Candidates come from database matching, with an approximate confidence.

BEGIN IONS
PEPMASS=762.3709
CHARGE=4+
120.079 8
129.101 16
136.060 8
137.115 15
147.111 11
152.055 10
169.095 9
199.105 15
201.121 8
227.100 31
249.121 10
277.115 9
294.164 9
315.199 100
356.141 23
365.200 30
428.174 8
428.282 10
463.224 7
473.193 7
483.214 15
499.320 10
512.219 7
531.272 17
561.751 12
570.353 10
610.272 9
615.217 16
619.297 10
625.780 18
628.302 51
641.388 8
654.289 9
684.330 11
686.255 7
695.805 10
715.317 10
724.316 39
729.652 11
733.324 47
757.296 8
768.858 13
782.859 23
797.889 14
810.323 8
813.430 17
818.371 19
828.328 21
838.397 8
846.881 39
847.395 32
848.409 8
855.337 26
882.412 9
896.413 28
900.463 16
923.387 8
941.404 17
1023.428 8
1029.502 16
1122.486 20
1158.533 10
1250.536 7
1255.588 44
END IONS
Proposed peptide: RHAPS[Phospho]PEPAVQGTGVAGVPEESGDAAAIPAK, secure, 99%
Modifications: phosphorylation on S5; Theoretical neutral mass: 3045.4557 Da; Protein match: Uracil-DNA glycosylase (UNG, P13051); Neutral mass: 3045.454 Da
Assigned peaks: {"y1-H2O": 129.101, "y1": 147.111, "internal AP": 169.095, "internal PE-CO": 199.105, "y2-NH3": 201.121, "internal PE": 227.100, "b2": 294.164, "y3": 315.199, "internal PEE": 356.141, "b3": 365.200, "b7++": 428.174, "y4": 428.282, "b9-H3PO4++": 463.224, "y5": 499.320, "b9++": 512.219, "b5-H3PO4": 531.272, "b10++": 561.751, "y6": 570.353, "internal PEESGD": 615.217, "y13-H2O++": 619.297, "b11++": 625.780, "y13++": 628.302, "y7": 641.388, "b12++": 654.289, "b14-H3PO4++": 684.330, "b13-H2O++": 695.805, "b14-H2O++": 724.316, "b14++": 733.324, "b15++": 782.859, "b17-H3PO4++": 797.889, "y9": 813.430, "b16++": 818.371, "b17++": 846.881, "b17++ isotope": 847.395, "b7": 855.337, "b18++": 896.413, "y10": 900.463, "b9": 1023.428, "y11": 1029.502, "b10": 1122.486, "y12": 1158.533, "b11": 1250.536, "y13": 1255.588}

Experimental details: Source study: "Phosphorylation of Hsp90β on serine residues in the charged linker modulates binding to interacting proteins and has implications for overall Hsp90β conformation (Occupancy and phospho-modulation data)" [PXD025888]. Source organism: Homo sapiens. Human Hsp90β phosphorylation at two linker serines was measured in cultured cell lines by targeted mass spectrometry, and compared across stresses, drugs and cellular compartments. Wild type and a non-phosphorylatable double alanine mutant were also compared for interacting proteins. Instrument: Orbitrap Fusion.